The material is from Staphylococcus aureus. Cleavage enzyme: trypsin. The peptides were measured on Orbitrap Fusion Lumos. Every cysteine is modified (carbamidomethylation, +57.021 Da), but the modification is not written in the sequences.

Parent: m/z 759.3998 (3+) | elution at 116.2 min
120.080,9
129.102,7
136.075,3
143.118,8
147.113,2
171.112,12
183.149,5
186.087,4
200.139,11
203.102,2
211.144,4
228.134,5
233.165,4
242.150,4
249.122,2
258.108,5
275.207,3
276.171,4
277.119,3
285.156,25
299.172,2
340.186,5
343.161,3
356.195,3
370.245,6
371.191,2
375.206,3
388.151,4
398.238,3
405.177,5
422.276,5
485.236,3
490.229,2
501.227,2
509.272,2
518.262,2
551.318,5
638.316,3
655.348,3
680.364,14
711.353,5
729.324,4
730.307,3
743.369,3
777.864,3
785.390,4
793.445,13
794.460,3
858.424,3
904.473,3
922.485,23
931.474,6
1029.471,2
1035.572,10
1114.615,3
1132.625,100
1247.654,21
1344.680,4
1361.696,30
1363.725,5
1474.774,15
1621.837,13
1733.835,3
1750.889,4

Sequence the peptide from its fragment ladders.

Precursor: m/z 759.3998; charge: 3+; neutral mass: 2275.178 Da.

Reading the y ions from the C-terminus, with water plus a proton (19.018) as the start:
y1 147.113: +128.095 = K
y2 275.207: +128.094 = K
y3 422.276: +147.069 = F
y4 551.318: +129.042 = E
y5 680.364: +129.046 = E
y6 793.445: +113.081 = L/I
y7 922.485: +129.040 = E
y8 1035.572: +113.087 = L/I
y9 1132.625: +97.053 = P
y10 1247.654: +115.029 = D
y11 1361.696: +114.042 = N
y12 1474.774: +113.078 = L/I
y13 1621.837: +147.063 = F
y14 1750.889: +129.052 = E
Whole peptide (MH+) minus the last y ion: 525.30 = residues left unassigned

The b series goes from the N-terminus, and its starting value is a proton (1.007):
b2 171.112: +170.105 = perhaps A + V, or G + L/I (order unknown)
b3 285.156: +114.044 = N
b4 398.238: +113.082 = L/I
b6 655.348: +257.110 = perhaps A + W, or E + Q (order unknown)

Between the cleavages of b 398.238 and y 1750.889, by the precursor mass: 128.07 = Q

Combined: (170.105 Da)NLQEFLNDPLELEEFKK. These steps give only the mass of each gap. L = Leu or Ile.

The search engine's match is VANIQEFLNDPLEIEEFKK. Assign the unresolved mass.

170.105 Da is VA, whose residues add up to 170.106.
The whole peptide comes to 2275.174 Da, against 2275.178 measured.

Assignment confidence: almost certain, 99%
Peak assignments:
y1 147.113
y2 275.207
y3 422.276
y4 551.318
y5 680.364
y6 793.445
y7 922.485
y8 1035.572
y9 1132.625
y10 1247.654
y11 1361.696
y12 1474.774
y13 1621.837
y14 1750.889
b2 171.112
b3 285.156
b4 398.238
b6 655.348
y1-H2O 129.102
y7-H2O 904.473
y9-H2O 1114.615
y11-NH3 1344.680
y15-NH3++ 931.474
b5-NH3 509.272
b6-NH3 638.316
b7-NH3 785.390
a2 143.118
a4 370.245
PL-CO internal 183.149
AN internal 186.087
NI-CO internal 200.139
PL internal 211.144
NI internal 228.134
IQ internal 242.150
EF-CO internal 249.122
QE internal 258.108
FK internal 276.171
EF internal 277.119
ANI internal 299.172
PLE internal 340.186
LND internal 343.161
NIQ internal 356.195
IQE internal 371.191
FLN internal 375.206
QEF internal 405.177
NIQE internal 485.236
FLND internal 490.229
IQEF internal 518.262
PLEIEE internal 711.353
Imm-F 120.080